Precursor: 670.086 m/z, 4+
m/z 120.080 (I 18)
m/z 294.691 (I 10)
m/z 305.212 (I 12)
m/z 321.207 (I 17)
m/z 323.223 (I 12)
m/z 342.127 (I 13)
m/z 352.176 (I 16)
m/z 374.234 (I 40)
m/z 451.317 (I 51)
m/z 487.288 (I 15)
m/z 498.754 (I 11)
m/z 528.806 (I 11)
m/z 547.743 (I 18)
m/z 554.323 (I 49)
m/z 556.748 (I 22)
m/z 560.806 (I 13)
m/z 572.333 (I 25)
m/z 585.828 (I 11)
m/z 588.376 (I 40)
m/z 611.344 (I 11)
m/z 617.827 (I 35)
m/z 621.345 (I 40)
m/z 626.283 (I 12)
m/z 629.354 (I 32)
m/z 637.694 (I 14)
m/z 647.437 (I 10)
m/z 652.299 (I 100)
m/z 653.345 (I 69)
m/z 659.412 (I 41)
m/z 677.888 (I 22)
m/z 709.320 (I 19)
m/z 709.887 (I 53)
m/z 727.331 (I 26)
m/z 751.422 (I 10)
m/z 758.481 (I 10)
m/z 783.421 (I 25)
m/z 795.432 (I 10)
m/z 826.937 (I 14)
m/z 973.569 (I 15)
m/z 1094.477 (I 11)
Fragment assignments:
451.32,y1 +K[TMTpro]
588.38,y2 +H
294.69,y2 2+
659.41,y3 +A
758.48,y4 +V
973.57,y7 +GGT
487.29,y7 2+
560.81,y8 2+ +M[Oxidation]
617.83,y9 2+ +N
653.35,y10 2+ +A
709.89,y11 2+ +L
783.42,y12 2+ +F
826.94,y13 2+ +S
727.33,b4
528.81,y8-CH4SO 2+
585.83,y9-CH4SO 2+
621.35,y10-CH4SO 2+
677.89,y11-CH4SO 2+
751.42,y12-CH4SO 2+
572.33,b3-H3PO4
652.30,b3-H2O
629.35,b4-H3PO4
709.32,b4-H2O
1094.48,b8-H2O
120.08,imm(F)
305.21,cleaved tag
Candidate: [TMTpro]-S[Phospho]PTGPSNSFLANM[Oxidation]GGTVAHK[TMTpro] (confident, 99%)
Modifications: a TMTpro tag on the N-terminus, phosphorylation on S1, oxidation on M13 and a TMTpro tag on K20
Molecular formula: C100[13C]14H184N27[15N]4O38PS
Theoretical neutral mass: 2676.3228 Da
Intensity explained: 74%

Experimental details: Recorded for this sample: fraction: 7. Digestion was done with trypsin. The method of fragmentation was HCD.